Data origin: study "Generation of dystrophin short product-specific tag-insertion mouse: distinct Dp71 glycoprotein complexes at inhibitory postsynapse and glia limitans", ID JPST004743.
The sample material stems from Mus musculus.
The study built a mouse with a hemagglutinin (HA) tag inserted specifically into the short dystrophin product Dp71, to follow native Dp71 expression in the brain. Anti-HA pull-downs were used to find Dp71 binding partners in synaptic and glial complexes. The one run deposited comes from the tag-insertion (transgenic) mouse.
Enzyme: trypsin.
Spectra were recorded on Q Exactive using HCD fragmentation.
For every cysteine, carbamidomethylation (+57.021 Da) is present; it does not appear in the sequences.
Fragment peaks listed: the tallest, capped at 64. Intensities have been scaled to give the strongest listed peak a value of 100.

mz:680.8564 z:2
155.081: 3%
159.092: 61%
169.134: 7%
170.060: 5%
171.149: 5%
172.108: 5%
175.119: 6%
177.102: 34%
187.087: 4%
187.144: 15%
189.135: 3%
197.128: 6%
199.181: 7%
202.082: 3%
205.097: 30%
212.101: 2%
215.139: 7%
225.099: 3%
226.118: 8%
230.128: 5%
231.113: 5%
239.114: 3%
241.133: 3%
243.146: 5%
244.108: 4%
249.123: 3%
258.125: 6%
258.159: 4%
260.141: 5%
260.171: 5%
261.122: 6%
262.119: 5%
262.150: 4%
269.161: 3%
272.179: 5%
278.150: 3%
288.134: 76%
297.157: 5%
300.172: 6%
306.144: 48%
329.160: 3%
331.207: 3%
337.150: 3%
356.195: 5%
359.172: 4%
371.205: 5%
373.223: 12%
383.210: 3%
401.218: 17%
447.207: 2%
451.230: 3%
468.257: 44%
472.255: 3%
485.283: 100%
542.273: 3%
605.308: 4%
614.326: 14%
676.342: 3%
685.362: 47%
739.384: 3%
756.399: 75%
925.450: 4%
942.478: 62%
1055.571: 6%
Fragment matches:
189.135	y1 +R(me)
260.171	y2 +A
331.207	y3 +A
485.283	y5 +PG
614.326	y6 +E
685.362	y7 +A
756.399	y8 +A
942.478	y9 +W
1055.571	y10 +L
205.097	b2 +GF
306.144	b3 +T
605.308	b5 +LW
676.342	b6 +A
172.108	y1-NH3
243.146	y2-NH3
371.205	y4-NH3
468.257	y5-NH3
925.450	y9-NH3
187.087	b2-H2O
288.134	b3-H2O
401.218	b4-H2O
177.102	a2
278.150	a3
155.081	PG internal
187.144	TL-CO internal
197.128	TL-H2O internal
215.139	TL internal
226.118	PGA internal
230.128	WA-CO internal
231.113	FT-H2O internal
249.123	FT internal
258.125	WA internal
297.157	PGAA internal
300.172	LW internal
329.160	WAA internal
472.255	TLWA internal
159.092	imm. W
Rank 1: GFTLWAAEPGAAR(me) (prob. 90%)
PTMs: methylation on R13
Elemental formula: C63H93N17O17
Cleavages seen: 10 of 12
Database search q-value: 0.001
Protein: Alpha-1-syntrophin (Snta1, Q61234)
Position in protein: 428-440
Protein's organism: Mus musculus
Stretches of unproven order: G1-F2, P9-G10